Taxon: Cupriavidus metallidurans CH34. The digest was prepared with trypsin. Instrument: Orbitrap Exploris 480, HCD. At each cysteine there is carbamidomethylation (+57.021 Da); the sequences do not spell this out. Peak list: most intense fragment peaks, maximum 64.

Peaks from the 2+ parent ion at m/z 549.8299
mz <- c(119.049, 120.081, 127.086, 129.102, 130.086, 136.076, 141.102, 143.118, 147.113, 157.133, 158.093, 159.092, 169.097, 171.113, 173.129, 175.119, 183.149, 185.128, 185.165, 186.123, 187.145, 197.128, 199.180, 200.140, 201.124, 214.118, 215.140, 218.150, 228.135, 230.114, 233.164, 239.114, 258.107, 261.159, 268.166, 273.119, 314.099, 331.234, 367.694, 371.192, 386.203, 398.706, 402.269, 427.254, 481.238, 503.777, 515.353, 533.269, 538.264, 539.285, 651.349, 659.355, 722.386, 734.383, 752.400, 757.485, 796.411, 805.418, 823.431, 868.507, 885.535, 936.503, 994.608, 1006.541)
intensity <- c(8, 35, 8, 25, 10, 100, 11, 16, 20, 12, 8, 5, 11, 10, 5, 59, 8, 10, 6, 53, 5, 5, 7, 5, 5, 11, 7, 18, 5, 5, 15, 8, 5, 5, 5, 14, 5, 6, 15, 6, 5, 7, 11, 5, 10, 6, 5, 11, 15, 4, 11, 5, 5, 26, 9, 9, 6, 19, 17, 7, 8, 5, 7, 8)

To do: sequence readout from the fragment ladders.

Taking the precursor at m/z 549.8299 with its charge of 2+, we get a neutral mass of 1097.645 Da.

y series, C-terminal end first, starting from the mass of water plus a proton (19.018):
y1 147.113: +128.095 = K
y2 218.150: +71.037 = A
y3 331.234: +113.084 = L/I
y4 402.269: +71.035 = A
y5 515.353: +113.084 = L/I
y7 757.485: +242.132 = a gap (could be E + L/I, or K + N, in either order)
y8 885.535: +128.050 = Q
Spacing between the final y ion and MH+: 213.12 = a gap (could be G + R, or N + V, in either order)

These singly charged ions give only part of the sequence: [213.12]Q[242.132]LALAK. Mass does not tell L from I, so L stands for either.

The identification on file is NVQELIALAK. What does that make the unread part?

NV accounts for the 213.12 gap (calc. 213.111).
EL accounts for the 242.132 gap (calc. 242.127).
Whole peptide: calculated 1097.644 Da, measured 1097.645.

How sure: very strong
Annotated peaks: 186.123 (a2) | 129.102 (y1-H2O) | 147.113 (y1) | 218.150 (y2) | 402.269 (y4) | 214.118 (b2) | 130.086 (y1-NH3) | 757.485 (y7) | 885.535 (y8) | 868.507 (y8-NH3) | 331.234 (y3) | 371.192 (internal QEL) | 515.353 (y5) | 200.140 (y2-H2O) | 201.124 (y2-NH3) | 427.254 (internal ELIA)